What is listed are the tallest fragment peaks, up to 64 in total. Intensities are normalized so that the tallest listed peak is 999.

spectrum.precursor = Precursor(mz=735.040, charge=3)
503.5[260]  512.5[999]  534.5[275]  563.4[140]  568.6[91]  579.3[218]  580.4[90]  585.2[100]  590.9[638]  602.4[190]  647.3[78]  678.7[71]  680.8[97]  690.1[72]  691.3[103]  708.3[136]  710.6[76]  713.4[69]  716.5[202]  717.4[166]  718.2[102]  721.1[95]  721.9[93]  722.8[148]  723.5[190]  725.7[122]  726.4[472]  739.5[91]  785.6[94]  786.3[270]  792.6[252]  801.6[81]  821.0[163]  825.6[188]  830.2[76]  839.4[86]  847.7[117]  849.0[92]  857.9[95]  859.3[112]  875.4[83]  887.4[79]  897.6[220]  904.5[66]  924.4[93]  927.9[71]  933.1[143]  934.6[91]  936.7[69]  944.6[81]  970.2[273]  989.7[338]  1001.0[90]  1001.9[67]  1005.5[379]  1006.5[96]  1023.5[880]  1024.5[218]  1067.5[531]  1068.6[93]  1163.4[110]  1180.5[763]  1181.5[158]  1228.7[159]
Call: FVAGNISTNYLPTVYPDGFK
How sure: 0.90
Modified residues: none; Chemical formula: C104H151N23O30; Intensity explained: 55%; Bonds covered: 8 of 19; Neutral mass: 2202.098 Da
Ion assignments:
503.5[260][none]  512.5[999][y9++]  534.5[275][b10++]  563.4[140][y5+]  568.6[91][none]  579.3[218][none]  580.4[90][none]  585.2[100][none]  590.9[638][b11++]  602.4[190][b6+]  647.3[78][none]  678.7[71][none]  680.8[97][none]  690.1[72][b13++]  691.3[103][none]  708.3[136][none]  710.6[76][none]  713.4[69][none]  716.5[202][none]  717.4[166][none]  718.2[102][none]  721.1[95][none]  721.9[93][none]  722.8[148][none]  723.5[190][none]  725.7[122][none]  726.4[472][y6+]  739.5[91][b14++]  785.6[94][none]  786.3[270][none]  792.6[252][none]  801.6[81][y14++]  821.0[163][b15++]  825.6[188][y7+]  830.2[76][none]  839.4[86][none]  847.7[117][none]  849.0[92][none]  857.9[95][y15++]  859.3[112][none]  875.4[83][none]  887.4[79][b9-NH3+]  897.6[220][none]  904.5[66][b9+]  924.4[93][none]  927.9[71][none]  933.1[143][none]  934.6[91][none]  936.7[69][none]  944.6[81][none]  970.2[273][none]  989.7[338][none]  1001.0[90][none]  1001.9[67][none]  1005.5[379][y9-H2O+]  1006.5[96][y9-H2O+ iso1]  1023.5[880][y9+]  1024.5[218][y9+ iso1]  1067.5[531][b10+]  1068.6[93][b10+ iso1]  1163.4[110][none]  1180.5[763][b11+]  1181.5[158][b11+ iso1]  1228.7[159][none]

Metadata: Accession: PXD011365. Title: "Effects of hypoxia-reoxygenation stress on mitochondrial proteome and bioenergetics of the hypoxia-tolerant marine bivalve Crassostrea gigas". Source species: Magallana gigas. Experimental condition: material: gill mitochondria. The sample was digested using trypsin. Fragmentation used: CID. Fragment tolerance: 0.5 m/z.